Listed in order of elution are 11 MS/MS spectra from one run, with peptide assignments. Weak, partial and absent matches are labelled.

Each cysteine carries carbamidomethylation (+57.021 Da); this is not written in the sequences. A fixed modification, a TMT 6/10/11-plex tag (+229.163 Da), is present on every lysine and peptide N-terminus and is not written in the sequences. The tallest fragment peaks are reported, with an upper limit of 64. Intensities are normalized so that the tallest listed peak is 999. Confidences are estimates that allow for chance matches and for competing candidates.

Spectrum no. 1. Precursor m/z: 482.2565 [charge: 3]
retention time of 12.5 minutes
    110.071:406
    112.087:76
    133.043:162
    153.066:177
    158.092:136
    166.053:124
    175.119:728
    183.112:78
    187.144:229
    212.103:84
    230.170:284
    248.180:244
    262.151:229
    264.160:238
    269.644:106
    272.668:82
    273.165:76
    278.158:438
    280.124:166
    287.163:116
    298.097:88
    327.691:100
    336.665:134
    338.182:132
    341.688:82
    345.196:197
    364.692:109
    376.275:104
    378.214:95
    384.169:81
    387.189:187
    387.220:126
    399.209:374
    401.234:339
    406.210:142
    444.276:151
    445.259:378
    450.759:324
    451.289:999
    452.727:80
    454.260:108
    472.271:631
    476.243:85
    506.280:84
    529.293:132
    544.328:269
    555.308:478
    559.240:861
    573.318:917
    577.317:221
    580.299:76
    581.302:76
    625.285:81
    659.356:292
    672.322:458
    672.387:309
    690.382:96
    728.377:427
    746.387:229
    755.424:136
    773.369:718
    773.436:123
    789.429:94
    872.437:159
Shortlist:
1. GNATVTLCHSR - very high
Annotation:
    110.071:406 [immonium H]
    112.087:76 [immonium R-NH3]
    133.043:162 [immonium C(cam)]
    153.066:177 [?]
    158.092:136 [y1-NH3]
    166.053:124 [?]
    175.119:728 [y1]
    183.112:78 [?]
    187.144:229 [?]
    212.103:84 [?]
    230.170:284 [cleaved tag]
    248.180:244 [?]
    262.151:229 [y2]
    264.160:238 [?]
    269.644:106 [?]
    272.668:82 [?]
    273.165:76 [?]
    278.158:438 [?]
    280.124:166 [y4²⁺]
    287.163:116 [?]
    298.097:88 [int. CH]
    327.691:100 [?]
    336.665:134 [y5²⁺]
    338.182:132 [?]
    341.688:82 [?]
    345.196:197 [?]
    364.692:109 [?]
    376.275:104 [?]
    378.214:95 [?]
    384.169:81 [?]
    387.189:187 [y6²⁺]
    387.220:126 [?]
    399.209:374 [y3]
    401.234:339 [b2]
    406.210:142 [?]
    444.276:151 [a3]
    445.259:378 [?]
    450.759:324 [?]
    451.289:999 [?]
    452.727:80 [?]
    454.260:108 [b3-H2O]
    472.271:631 [b3]
    476.243:85 [?]
    506.280:84 [?]
    529.293:132 [?]
    544.328:269 [?]
    555.308:478 [b4-H2O]
    559.240:861 [y4]
    573.318:917 [b4]
    577.317:221 [?]
    580.299:76 [?]
    581.302:76 [?]
    625.285:81 [?]
    659.356:292 [?]
    672.322:458 [y5]
    672.387:309 [b5]
    690.382:96 [?]
    728.377:427 [?]
    746.387:229 [?]
    755.424:136 [b6-H2O]
    773.369:718 [y6]
    773.436:123 [b6]
    789.429:94 [?]
    872.437:159 [y7]

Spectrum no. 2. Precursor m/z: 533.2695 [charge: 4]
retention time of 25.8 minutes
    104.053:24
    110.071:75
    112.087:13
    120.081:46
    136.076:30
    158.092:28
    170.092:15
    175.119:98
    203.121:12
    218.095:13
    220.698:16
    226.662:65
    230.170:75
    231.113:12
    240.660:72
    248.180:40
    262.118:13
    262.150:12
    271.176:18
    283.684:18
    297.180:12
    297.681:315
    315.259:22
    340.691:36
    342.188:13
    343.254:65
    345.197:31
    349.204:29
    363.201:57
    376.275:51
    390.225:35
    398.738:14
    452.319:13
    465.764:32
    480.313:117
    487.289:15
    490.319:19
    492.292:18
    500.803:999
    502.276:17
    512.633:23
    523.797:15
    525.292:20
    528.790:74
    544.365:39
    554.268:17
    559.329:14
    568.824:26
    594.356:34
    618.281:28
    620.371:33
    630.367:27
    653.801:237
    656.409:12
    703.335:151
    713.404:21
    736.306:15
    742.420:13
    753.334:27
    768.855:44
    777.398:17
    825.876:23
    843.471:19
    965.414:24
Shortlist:
1. IHNMVANRPDW[Dioxidation]CISR - high
Annotation:
    104.053:24 [immonium M]
    110.071:75 [immonium H]
    112.087:13 [immonium R-NH3]
    120.081:46 [?]
    136.076:30 [?]
    158.092:28 [y1-NH3]
    170.092:15 [?]
    175.119:98 [y1]
    203.121:12 [?]
    218.095:13 [?]
    220.698:16 [?]
    226.662:65 [?]
    230.170:75 [cleaved tag]
    231.113:12 [?]
    240.660:72 [b2²⁺]
    248.180:40 [?]
    262.118:13 [?]
    262.150:12 [y2]
    271.176:18 [?]
    283.684:18 [?]
    297.180:12 [?]
    297.681:315 [b3²⁺]
    315.259:22 [a1]
    340.691:36 [?]
    342.188:13 [int. ANR]
    343.254:65 [b1]
    345.197:31 [?]
    349.204:29 [?]
    363.201:57 [b4²⁺]
    376.275:51 [?]
    390.225:35 [?]
    398.738:14 [?]
    452.319:13 [a2]
    465.764:32 [?]
    480.313:117 [b2]
    487.289:15 [?]
    490.319:19 [?]
    492.292:18 [?]
    500.803:999 [?]
    502.276:17 [?]
    512.633:23 [?]
    523.797:15 [?]
    525.292:20 [?]
    528.790:74 [?]
    544.365:39 [?]
    554.268:17 [?]
    559.329:14 [?]
    568.824:26 [?]
    594.356:34 [b3]
    618.281:28 [y9²⁺]
    620.371:33 [?]
    630.367:27 [?]
    653.801:237 [y10²⁺]
    656.409:12 [?]
    703.335:151 [y11²⁺]
    713.404:21 [?]
    736.306:15 [y5-NH3]
    742.420:13 [?]
    753.334:27 [y5]
    768.855:44 [y12²⁺]
    777.398:17 [?]
    825.876:23 [y13²⁺]
    843.471:19 [?]
    965.414:24 [y7]

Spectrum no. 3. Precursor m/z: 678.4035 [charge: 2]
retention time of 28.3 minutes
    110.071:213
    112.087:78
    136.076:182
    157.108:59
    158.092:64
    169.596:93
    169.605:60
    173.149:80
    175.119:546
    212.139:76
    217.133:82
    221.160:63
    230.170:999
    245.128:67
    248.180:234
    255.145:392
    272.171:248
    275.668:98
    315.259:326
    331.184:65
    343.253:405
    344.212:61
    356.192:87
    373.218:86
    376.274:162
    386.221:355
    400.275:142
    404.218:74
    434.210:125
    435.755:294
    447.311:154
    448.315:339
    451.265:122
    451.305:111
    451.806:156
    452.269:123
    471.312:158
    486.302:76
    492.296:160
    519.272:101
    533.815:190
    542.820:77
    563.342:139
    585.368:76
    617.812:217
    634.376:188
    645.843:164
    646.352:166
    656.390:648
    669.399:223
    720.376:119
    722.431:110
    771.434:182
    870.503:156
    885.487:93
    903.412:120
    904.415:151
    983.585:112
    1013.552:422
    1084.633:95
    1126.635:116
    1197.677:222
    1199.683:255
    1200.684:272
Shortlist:
1. IGAYHVLTPR - very high
Annotation:
    110.071:213 [immonium H]
    112.087:78 [immonium R-NH3]
    136.076:182 [immonium Y]
    157.108:59 [y1-H2O]
    158.092:64 [y1-NH3]
    169.596:93 [?]
    169.605:60 [?]
    173.149:80 [?]
    175.119:546 [y1]
    212.139:76 [?]
    217.133:82 [?]
    221.160:63 [?]
    230.170:999 [cleaved tag]
    245.128:67 [?]
    248.180:234 [?]
    255.145:392 [y2-NH3]
    272.171:248 [y2]
    275.668:98 [?]
    315.259:326 [a1]
    331.184:65 [?]
    343.253:405 [b1]
    344.212:61 [?]
    356.192:87 [y3-NH3]
    373.218:86 [y3]
    376.274:162 [?]
    386.221:355 [b5²⁺]
    400.275:142 [b2]
    404.218:74 [?]
    434.210:125 [?]
    435.755:294 [b6²⁺]
    447.311:154 [?]
    448.315:339 [?]
    451.265:122 [int. HVLT]
    451.305:111 [?]
    451.806:156 [?]
    452.269:123 [?]
    471.312:158 [b3]
    486.302:76 [y4]
    492.296:160 [b7²⁺]
    519.272:101 [?]
    533.815:190 [b8-H2O²⁺]
    542.820:77 [b8²⁺]
    563.342:139 [?]
    585.368:76 [y5]
    617.812:217 [?]
    634.376:188 [b4]
    645.843:164 [?]
    646.352:166 [?]
    656.390:648 [?]
    669.399:223 [precursor-H2O²⁺]
    720.376:119 [?]
    722.431:110 [y6]
    771.434:182 [b5]
    870.503:156 [b6]
    885.487:93 [y7]
    903.412:120 [?]
    904.415:151 [?]
    983.585:112 [b7]
    1013.552:422 [y9]
    1084.633:95 [b8]
    1126.635:116 [?]
    1197.677:222 [?]
    1199.683:255 [?]
    1200.684:272 [?]

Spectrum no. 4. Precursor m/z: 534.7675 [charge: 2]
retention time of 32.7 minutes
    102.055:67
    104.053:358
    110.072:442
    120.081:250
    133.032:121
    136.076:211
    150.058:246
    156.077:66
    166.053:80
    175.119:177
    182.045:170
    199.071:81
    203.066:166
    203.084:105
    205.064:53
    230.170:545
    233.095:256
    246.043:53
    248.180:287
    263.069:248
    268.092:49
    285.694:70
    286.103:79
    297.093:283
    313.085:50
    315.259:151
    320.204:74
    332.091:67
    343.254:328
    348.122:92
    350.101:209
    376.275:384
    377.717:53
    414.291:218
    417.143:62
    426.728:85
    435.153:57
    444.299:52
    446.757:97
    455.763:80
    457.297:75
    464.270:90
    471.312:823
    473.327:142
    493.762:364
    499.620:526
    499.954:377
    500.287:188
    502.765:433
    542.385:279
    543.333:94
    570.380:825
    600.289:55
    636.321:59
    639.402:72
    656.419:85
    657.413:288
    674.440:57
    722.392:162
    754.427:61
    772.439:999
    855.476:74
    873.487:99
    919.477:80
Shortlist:
1. IAGVSDM[Oxidation]M - very high
Annotation:
    102.055:67 [?]
    104.053:358 [immonium M]
    110.072:442 [?]
    120.081:250 [?]
    133.032:121 [?]
    136.076:211 [?]
    150.058:246 [y1]
    156.077:66 [?]
    166.053:80 [?]
    175.119:177 [?]
    182.045:170 [?]
    199.071:81 [?]
    203.066:166 [?]
    203.084:105 [?]
    205.064:53 [?]
    230.170:545 [cleaved tag]
    233.095:256 [y2-CH4SO]
    246.043:53 [?]
    248.180:287 [?]
    263.069:248 [?]
    268.092:49 [?]
    285.694:70 [?]
    286.103:79 [?]
    297.093:283 [y2]
    313.085:50 [?]
    315.259:151 [a1]
    320.204:74 [?]
    332.091:67 [int. SDM[Oxidation]-H2O]
    343.254:328 [b1]
    348.122:92 [y3-CH4SO]
    350.101:209 [int. SDM[Oxidation]]
    376.275:384 [?]
    377.717:53 [?]
    414.291:218 [b2]
    417.143:62 [?]
    426.728:85 [?]
    435.153:57 [y4-CH4SO]
    444.299:52 [?]
    446.757:97 [?]
    455.763:80 [?]
    457.297:75 [?]
    464.270:90 [?]
    471.312:823 [b3]
    473.327:142 [?]
    493.762:364 [?]
    499.620:526 [?]
    499.954:377 [?]
    500.287:188 [?]
    502.765:433 [precursor-CH4SO²⁺]
    542.385:279 [a4]
    543.333:94 [?]
    570.380:825 [b4]
    600.289:55 [?]
    636.321:59 [?]
    639.402:72 [b5-H2O]
    656.419:85 [?]
    657.413:288 [b5]
    674.440:57 [?]
    722.392:162 [?]
    754.427:61 [b6-H2O]
    772.439:999 [b6]
    855.476:74 [b7-CH4SO]
    873.487:99 [?]
    919.477:80 [b7]

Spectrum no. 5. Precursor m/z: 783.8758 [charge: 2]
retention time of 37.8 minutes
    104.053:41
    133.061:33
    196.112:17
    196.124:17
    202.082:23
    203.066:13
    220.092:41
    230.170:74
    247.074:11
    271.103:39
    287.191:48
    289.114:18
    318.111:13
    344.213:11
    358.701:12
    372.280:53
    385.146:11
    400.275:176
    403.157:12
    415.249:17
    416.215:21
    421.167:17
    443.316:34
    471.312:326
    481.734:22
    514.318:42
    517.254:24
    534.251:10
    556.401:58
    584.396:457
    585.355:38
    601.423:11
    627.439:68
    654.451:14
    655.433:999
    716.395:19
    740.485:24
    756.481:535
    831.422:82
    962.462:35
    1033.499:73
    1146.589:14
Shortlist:
1. NAVAMDMALGGSSN - high
Annotation:
    104.053:41 [immonium M]
    133.061:33 [y1]
    196.112:17 [?]
    196.124:17 [?]
    202.082:23 [y2-H2O]
    203.066:13 [y2-NH3]
    220.092:41 [y2]
    230.170:74 [cleaved tag]
    247.074:11 [?]
    271.103:39 [?]
    287.191:48 [?]
    289.114:18 [y3-H2O]
    318.111:13 [?]
    344.213:11 [b1]
    358.701:12 [?]
    372.280:53 [?]
    385.146:11 [?]
    400.275:176 [?]
    403.157:12 [y5-H2O]
    415.249:17 [b2]
    416.215:21 [?]
    421.167:17 [y5]
    443.316:34 [?]
    471.312:326 [?]
    481.734:22 [?]
    514.318:42 [b3]
    517.254:24 [?]
    534.251:10 [y6]
    556.401:58 [?]
    584.396:457 [?]
    585.355:38 [b4]
    601.423:11 [?]
    627.439:68 [?]
    654.451:14 [?]
    655.433:999 [?]
    716.395:19 [b5]
    740.485:24 [?]
    756.481:535 [?]
    831.422:82 [b6]
    962.462:35 [b7]
    1033.499:73 [b8]
    1146.589:14 [b9]

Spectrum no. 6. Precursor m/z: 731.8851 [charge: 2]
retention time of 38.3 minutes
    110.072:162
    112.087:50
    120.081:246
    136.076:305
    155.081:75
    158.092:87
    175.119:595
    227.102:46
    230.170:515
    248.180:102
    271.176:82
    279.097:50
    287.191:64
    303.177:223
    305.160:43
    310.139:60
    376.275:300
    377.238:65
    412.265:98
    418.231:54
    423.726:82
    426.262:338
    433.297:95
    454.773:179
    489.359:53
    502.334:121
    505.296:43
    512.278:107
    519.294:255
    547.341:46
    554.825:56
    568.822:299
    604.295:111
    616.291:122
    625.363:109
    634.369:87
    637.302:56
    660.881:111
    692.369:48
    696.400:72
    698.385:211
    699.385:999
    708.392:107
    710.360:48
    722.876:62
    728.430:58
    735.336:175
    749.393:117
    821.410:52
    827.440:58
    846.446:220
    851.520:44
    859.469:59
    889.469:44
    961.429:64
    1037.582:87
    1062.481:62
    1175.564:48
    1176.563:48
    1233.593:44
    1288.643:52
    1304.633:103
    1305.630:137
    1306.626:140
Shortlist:
1. GMGEMPETILR - very high
Annotation:
    110.072:162 [?]
    112.087:50 [immonium R-NH3]
    120.081:246 [?]
    136.076:305 [?]
    155.081:75 [?]
    158.092:87 [y1-NH3]
    175.119:595 [y1]
    227.102:46 [?]
    230.170:515 [cleaved tag]
    248.180:102 [?]
    271.176:82 [y2-NH3]
    279.097:50 [?]
    287.191:64 [b1]
    303.177:223 [?]
    305.160:43 [?]
    310.139:60 [?]
    376.275:300 [?]
    377.238:65 [?]
    412.265:98 [?]
    418.231:54 [b2]
    423.726:82 [?]
    426.262:338 [?]
    433.297:95 [?]
    454.773:179 [?]
    489.359:53 [?]
    502.334:121 [y4]
    505.296:43 [?]
    512.278:107 [?]
    519.294:255 [?]
    547.341:46 [?]
    554.825:56 [?]
    568.822:299 [?]
    604.295:111 [b4]
    616.291:122 [?]
    625.363:109 [?]
    634.369:87 [?]
    637.302:56 [?]
    660.881:111 [?]
    692.369:48 [?]
    696.400:72 [?]
    698.385:211 [?]
    699.385:999 [?]
    708.392:107 [?]
    710.360:48 [?]
    722.876:62 [precursor-H2O²⁺]
    728.430:58 [y6]
    735.336:175 [b5]
    749.393:117 [?]
    821.410:52 [?]
    827.440:58 [?]
    846.446:220 [?]
    851.520:44 [?]
    859.469:59 [y7]
    889.469:44 [?]
    961.429:64 [b7]
    1037.582:87 [?]
    1062.481:62 [b8]
    1175.564:48 [b9]
    1176.563:48 [y10]
    1233.593:44 [?]
    1288.643:52 [b10]
    1304.633:103 [?]
    1305.630:137 [?]
    1306.626:140 [?]

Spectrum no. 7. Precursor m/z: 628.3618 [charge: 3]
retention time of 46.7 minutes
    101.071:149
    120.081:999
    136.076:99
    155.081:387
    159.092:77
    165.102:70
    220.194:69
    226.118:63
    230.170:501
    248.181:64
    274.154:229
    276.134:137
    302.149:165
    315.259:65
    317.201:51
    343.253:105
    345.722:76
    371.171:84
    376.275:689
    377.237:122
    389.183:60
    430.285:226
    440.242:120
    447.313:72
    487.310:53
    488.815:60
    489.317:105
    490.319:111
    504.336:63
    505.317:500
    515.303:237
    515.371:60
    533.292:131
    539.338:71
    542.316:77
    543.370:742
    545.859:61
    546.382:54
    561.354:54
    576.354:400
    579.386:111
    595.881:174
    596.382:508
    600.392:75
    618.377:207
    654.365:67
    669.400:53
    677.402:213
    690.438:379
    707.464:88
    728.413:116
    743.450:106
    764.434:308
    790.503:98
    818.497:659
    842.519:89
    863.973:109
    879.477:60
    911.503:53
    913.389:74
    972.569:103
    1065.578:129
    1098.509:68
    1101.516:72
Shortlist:
1. SLIFQPGFSTAEK - very high
Annotation:
    101.071:149 [immonium Q]
    120.081:999 [immonium F]
    136.076:99 [?]
    155.081:387 [int. PG]
    159.092:77 [?]
    165.102:70 [?]
    220.194:69 [?]
    226.118:63 [int. QP]
    230.170:501 [cleaved tag]
    248.181:64 [?]
    274.154:229 [?]
    276.134:137 [int. FQ]
    302.149:165 [int. PGF]
    315.259:65 [?]
    317.201:51 [b1]
    343.253:105 [?]
    345.722:76 [?]
    371.171:84 [?]
    376.275:689 [y1]
    377.237:122 [?]
    389.183:60 [int. PGFS]
    430.285:226 [b2]
    440.242:120 [?]
    447.313:72 [?]
    487.310:53 [y2-H2O]
    488.815:60 [?]
    489.317:105 [?]
    490.319:111 [?]
    504.336:63 [?]
    505.317:500 [y2]
    515.303:237 [?]
    515.371:60 [a3]
    533.292:131 [y8²⁺]
    539.338:71 [?]
    542.316:77 [?]
    543.370:742 [b3]
    545.859:61 [?]
    546.382:54 [?]
    561.354:54 [?]
    576.354:400 [y3]
    579.386:111 [?]
    595.881:174 [?]
    596.382:508 [?]
    600.392:75 [?]
    618.377:207 [?]
    654.365:67 [?]
    669.400:53 [?]
    677.402:213 [y4]
    690.438:379 [b4]
    707.464:88 [?]
    728.413:116 [?]
    743.450:106 [?]
    764.434:308 [y5]
    790.503:98 [a5]
    818.497:659 [b5]
    842.519:89 [?]
    863.973:109 [?]
    879.477:60 [?]
    911.503:53 [y6]
    913.389:74 [?]
    972.569:103 [b7]
    1065.578:129 [y8]
    1098.509:68 [?]
    1101.516:72 [?]

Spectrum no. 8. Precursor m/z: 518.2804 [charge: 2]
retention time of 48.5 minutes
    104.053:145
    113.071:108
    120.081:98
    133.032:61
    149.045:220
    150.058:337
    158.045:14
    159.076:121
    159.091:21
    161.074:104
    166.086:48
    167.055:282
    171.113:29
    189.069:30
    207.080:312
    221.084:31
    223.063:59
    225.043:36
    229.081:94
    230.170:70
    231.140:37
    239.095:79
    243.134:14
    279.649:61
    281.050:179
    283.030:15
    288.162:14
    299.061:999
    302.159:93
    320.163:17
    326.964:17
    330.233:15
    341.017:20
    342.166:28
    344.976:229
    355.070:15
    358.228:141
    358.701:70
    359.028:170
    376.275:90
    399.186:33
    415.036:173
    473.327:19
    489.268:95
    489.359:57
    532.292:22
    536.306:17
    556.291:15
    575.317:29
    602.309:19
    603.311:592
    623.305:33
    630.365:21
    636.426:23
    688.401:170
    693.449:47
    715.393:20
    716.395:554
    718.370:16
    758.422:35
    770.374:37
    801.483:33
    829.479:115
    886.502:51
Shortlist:
1. QMNLLGM - very high
Annotation:
    104.053:145 [immonium M]
    113.071:108 [?]
    120.081:98 [?]
    133.032:61 [?]
    149.045:220 [?]
    150.058:337 [y1]
    158.045:14 [?]
    159.076:121 [?]
    159.091:21 [?]
    161.074:104 [?]
    166.086:48 [?]
    167.055:282 [?]
    171.113:29 [?]
    189.069:30 [y2-H2O]
    207.080:312 [y2]
    221.084:31 [?]
    223.063:59 [?]
    225.043:36 [?]
    229.081:94 [?]
    230.170:70 [cleaved tag]
    231.140:37 [?]
    239.095:79 [?]
    243.134:14 [?]
    279.649:61 [?]
    281.050:179 [?]
    283.030:15 [?]
    288.162:14 [?]
    299.061:999 [?]
    302.159:93 [?]
    320.163:17 [y3]
    326.964:17 [?]
    330.233:15 [a1]
    341.017:20 [?]
    342.166:28 [?]
    344.976:229 [?]
    355.070:15 [?]
    358.228:141 [b1]
    358.701:70 [?]
    359.028:170 [?]
    376.275:90 [?]
    399.186:33 [?]
    415.036:173 [?]
    473.327:19 [?]
    489.268:95 [b2]
    489.359:57 [?]
    532.292:22 [?]
    536.306:17 [?]
    556.291:15 [?]
    575.317:29 [a3]
    602.309:19 [?]
    603.311:592 [b3]
    623.305:33 [?]
    630.365:21 [?]
    636.426:23 [?]
    688.401:170 [a4]
    693.449:47 [?]
    715.393:20 [?]
    716.395:554 [b4]
    718.370:16 [?]
    758.422:35 [?]
    770.374:37 [?]
    801.483:33 [a5]
    829.479:115 [b5]
    886.502:51 [b6]

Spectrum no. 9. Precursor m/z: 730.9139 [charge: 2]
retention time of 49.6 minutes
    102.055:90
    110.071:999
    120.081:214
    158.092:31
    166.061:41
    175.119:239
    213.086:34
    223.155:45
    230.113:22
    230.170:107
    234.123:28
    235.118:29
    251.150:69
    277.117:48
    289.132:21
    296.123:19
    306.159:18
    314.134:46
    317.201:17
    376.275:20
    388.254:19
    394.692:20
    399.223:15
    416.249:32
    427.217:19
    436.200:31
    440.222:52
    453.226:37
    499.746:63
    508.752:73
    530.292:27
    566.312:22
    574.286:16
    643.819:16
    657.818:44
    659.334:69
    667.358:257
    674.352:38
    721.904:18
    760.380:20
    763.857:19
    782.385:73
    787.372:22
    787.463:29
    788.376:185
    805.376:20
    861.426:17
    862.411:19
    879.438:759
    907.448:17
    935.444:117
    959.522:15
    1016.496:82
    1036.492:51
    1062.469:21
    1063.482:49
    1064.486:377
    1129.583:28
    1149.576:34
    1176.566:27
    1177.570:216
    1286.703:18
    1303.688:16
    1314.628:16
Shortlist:
1. SLEDLTALVDR - very low
Annotation:
    102.055:90 [immonium E]
    110.071:999 [?]
    120.081:214 [?]
    158.092:31 [y1-NH3]
    166.061:41 [?]
    175.119:239 [y1]
    213.086:34 [?]
    223.155:45 [?]
    230.113:22 [?]
    230.170:107 [cleaved tag]
    234.123:28 [?]
    235.118:29 [?]
    251.150:69 [?]
    277.117:48 [?]
    289.132:21 [?]
    296.123:19 [?]
    306.159:18 [?]
    314.134:46 [?]
    317.201:17 [b1]
    376.275:20 [?]
    388.254:19 [?]
    394.692:20 [?]
    399.223:15 [?]
    416.249:32 [?]
    427.217:19 [?]
    436.200:31 [?]
    440.222:52 [?]
    453.226:37 [?]
    499.746:63 [?]
    508.752:73 [?]
    530.292:27 [?]
    566.312:22 [?]
    574.286:16 [?]
    643.819:16 [?]
    657.818:44 [?]
    659.334:69 [?]
    667.358:257 [?]
    674.352:38 [b4]
    721.904:18 [precursor-H2O²⁺]
    760.380:20 [?]
    763.857:19 [?]
    782.385:73 [?]
    787.372:22 [?]
    787.463:29 [y7]
    788.376:185 [?]
    805.376:20 [?]
    861.426:17 [?]
    862.411:19 [?]
    879.438:759 [?]
    907.448:17 [?]
    935.444:117 [?]
    959.522:15 [b7]
    1016.496:82 [?]
    1036.492:51 [?]
    1062.469:21 [?]
    1063.482:49 [?]
    1064.486:377 [?]
    1129.583:28 [?]
    1149.576:34 [?]
    1176.566:27 [?]
    1177.570:216 [?]
    1286.703:18 [b10]
    1303.688:16 [?]
    1314.628:16 [?]

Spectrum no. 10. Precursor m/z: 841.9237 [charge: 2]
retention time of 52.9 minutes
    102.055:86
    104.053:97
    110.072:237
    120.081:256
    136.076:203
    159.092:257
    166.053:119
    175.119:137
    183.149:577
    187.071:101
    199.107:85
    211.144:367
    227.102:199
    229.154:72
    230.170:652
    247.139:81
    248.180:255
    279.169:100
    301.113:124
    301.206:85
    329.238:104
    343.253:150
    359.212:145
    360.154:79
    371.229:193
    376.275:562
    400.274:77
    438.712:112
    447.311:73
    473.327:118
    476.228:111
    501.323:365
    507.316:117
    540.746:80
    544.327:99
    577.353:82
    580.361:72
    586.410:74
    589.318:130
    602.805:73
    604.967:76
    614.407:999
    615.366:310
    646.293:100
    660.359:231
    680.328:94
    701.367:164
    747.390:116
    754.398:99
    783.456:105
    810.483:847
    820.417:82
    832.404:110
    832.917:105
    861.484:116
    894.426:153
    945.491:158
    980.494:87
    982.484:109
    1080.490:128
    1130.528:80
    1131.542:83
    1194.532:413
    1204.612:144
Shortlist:
1. EMVASM[Oxidation]GENPIIF - high
Annotation:
    102.055:86 [immonium E]
    104.053:97 [immonium M]
    110.072:237 [?]
    120.081:256 [immonium F]
    136.076:203 [?]
    159.092:257 [?]
    166.053:119 [?]
    175.119:137 [?]
    183.149:577 [?]
    187.071:101 [?]
    199.107:85 [?]
    211.144:367 [?]
    227.102:199 [?]
    229.154:72 [?]
    230.170:652 [cleaved tag]
    247.139:81 [?]
    248.180:255 [?]
    279.169:100 [y2]
    301.113:124 [?]
    301.206:85 [?]
    329.238:104 [?]
    343.253:150 [?]
    359.212:145 [b1]
    360.154:79 [?]
    371.229:193 [?]
    376.275:562 [?]
    400.274:77 [?]
    438.712:112 [?]
    447.311:73 [?]
    473.327:118 [?]
    476.228:111 [?]
    501.323:365 [?]
    507.316:117 [?]
    540.746:80 [?]
    544.327:99 [?]
    577.353:82 [?]
    580.361:72 [?]
    586.410:74 [?]
    589.318:130 [b3]
    602.805:73 [?]
    604.967:76 [?]
    614.407:999 [?]
    615.366:310 [?]
    646.293:100 [?]
    660.359:231 [b4]
    680.328:94 [?]
    701.367:164 [?]
    747.390:116 [b5]
    754.398:99 [?]
    783.456:105 [?]
    810.483:847 [?]
    820.417:82 [?]
    832.404:110 [?]
    832.917:105 [precursor-H2O²⁺]
    861.484:116 [?]
    894.426:153 [b6]
    945.491:158 [?]
    980.494:87 [?]
    982.484:109 [?]
    1080.490:128 [b8]
    1130.528:80 [b9-CH4SO]
    1131.542:83 [?]
    1194.532:413 [b9]
    1204.612:144 [?]

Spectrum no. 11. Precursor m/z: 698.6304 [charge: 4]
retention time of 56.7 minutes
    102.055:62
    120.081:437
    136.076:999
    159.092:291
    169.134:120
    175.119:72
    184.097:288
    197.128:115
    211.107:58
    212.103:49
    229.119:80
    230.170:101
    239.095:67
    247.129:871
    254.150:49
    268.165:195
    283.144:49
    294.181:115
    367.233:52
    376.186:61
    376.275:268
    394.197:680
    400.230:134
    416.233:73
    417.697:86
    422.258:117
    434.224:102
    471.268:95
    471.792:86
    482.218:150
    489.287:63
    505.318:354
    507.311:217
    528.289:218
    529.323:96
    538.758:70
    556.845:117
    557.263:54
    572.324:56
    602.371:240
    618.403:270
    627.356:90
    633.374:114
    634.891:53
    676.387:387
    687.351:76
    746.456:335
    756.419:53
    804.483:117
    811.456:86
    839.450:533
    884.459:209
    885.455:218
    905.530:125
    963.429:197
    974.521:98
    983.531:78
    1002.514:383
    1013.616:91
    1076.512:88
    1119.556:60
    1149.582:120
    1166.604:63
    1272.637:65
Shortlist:
1. STALPVGYTEDVLFALEHQDK - low
Annotation:
    102.055:62 [immonium E]
    120.081:437 [immonium F]
    136.076:999 [immonium Y]
    159.092:291 [?]
    169.134:120 [?]
    175.119:72 [?]
    184.097:288 [?]
    197.128:115 [?]
    211.107:58 [?]
    212.103:49 [?]
    229.119:80 [?]
    230.170:101 [cleaved tag]
    239.095:67 [?]
    247.129:871 [?]
    254.150:49 [int. PVG]
    268.165:195 [?]
    283.144:49 [?]
    294.181:115 [?]
    367.233:52 [int. LPVG]
    376.186:61 [?]
    376.275:268 [y1]
    394.197:680 [?]
    400.230:134 [?]
    416.233:73 [?]
    417.697:86 [?]
    422.258:117 [?]
    434.224:102 [?]
    471.268:95 [?]
    471.792:86 [?]
    482.218:150 [?]
    489.287:63 [b3]
    505.318:354 [?]
    507.311:217 [?]
    528.289:218 [?]
    529.323:96 [?]
    538.758:70 [?]
    556.845:117 [?]
    557.263:54 [?]
    572.324:56 [?]
    602.371:240 [b4]
    618.403:270 [?]
    627.356:90 [?]
    633.374:114 [?]
    634.891:53 [?]
    676.387:387 [?]
    687.351:76 [?]
    746.456:335 [?]
    756.419:53 [y4]
    804.483:117 [?]
    811.456:86 [?]
    839.450:533 [?]
    884.459:209 [?]
    885.455:218 [y5]
    905.530:125 [?]
    963.429:197 [?]
    974.521:98 [?]
    983.531:78 [?]
    1002.514:383 [?]
    1013.616:91 [?]
    1076.512:88 [?]
    1119.556:60 [?]
    1149.582:120 [?]
    1166.604:63 [?]
    1272.637:65 [?]

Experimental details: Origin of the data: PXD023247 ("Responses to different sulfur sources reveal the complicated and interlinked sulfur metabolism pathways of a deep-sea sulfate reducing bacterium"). This one is from Oceanidesulfovibrio marinus. Conditions of this sample: run type: fraction series; strain: CS1; material: cells. Digestion: trypsin. Acquisition: HCD on Q Exactive Plus.